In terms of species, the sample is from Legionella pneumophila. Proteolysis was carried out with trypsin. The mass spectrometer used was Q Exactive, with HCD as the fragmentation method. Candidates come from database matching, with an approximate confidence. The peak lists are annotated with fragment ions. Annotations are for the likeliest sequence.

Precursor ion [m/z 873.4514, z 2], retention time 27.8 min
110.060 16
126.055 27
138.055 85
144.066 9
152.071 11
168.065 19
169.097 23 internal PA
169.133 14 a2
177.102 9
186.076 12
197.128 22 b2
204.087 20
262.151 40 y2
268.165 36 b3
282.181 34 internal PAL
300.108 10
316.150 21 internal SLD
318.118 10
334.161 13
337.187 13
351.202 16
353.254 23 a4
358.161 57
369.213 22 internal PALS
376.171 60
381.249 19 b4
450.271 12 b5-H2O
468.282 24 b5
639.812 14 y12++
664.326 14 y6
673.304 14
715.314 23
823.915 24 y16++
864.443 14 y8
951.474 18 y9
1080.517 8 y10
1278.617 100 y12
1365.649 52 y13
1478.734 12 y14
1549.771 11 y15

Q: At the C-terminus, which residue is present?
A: Arginine (R).

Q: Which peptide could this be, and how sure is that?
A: VPALSPTESTVSSLDSR
Probability correct: 99%
Could also be: none in contention